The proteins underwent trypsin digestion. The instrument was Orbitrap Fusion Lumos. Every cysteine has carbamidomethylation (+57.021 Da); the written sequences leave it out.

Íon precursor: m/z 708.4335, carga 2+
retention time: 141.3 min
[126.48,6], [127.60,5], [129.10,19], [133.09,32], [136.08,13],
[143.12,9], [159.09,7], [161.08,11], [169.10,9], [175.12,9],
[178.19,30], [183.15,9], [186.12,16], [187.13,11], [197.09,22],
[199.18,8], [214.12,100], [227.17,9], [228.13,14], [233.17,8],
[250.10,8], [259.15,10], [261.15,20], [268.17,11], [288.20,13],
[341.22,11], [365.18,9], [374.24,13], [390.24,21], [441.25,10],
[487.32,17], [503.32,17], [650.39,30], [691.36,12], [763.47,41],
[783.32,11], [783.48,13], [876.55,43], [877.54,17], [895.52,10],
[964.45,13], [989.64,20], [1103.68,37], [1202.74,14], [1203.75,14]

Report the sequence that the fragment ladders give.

The precursor m/z of 708.4335 at charge 2+ translates to a neutral mass of 1414.852 Da.

y series | from C-terminus | start H2O + H+ (19.018):
y2 261.15: +242.13 = a gap that may be E + L/I, or K + N (this step gives no order)
y3 374.24: +113.09 = L/I
y4 487.32: +113.08 = L/I
y5 650.39: +163.07 = Y
y6 763.47: +113.08 = L/I
y7 876.55: +113.08 = L/I
y8 989.64: +113.09 = L/I
y9 1103.68: +114.04 = N
y10 1202.74: +99.06 = V
The gap from the last y ion to the whole peptide (MH+) is 213.12, which corresponds to a gap that may be G + R, or N + V (this step gives no order)

Putting the steps together: [gap 213.12]VNLLLYLL[gap 242.13]. This is not a full sequence. Read L as L or I.

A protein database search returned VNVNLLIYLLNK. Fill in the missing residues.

The gap of 213.12 is VN, calculated 213.111.
The gap of 242.13 is NK, calculated 242.138.
The peptide's calculated mass is 1414.855 Da.

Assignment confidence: 99%
Ions assigned: 261.15 y2, 374.24 y3, 487.32 y4, 650.39 y5, 763.47 y6, 876.55 y7, 989.64 y8, 1103.68 y9, 1202.74 y10, 214.12 b2, 129.10 y1-H2O, 197.09 b2-NH3, 186.12 a2, 199.18 internal LL-CO, 227.17 internal LL, 228.13 internal NL, 390.24 internal LIY, 503.32 internal LLIY, 136.08 imm(Y)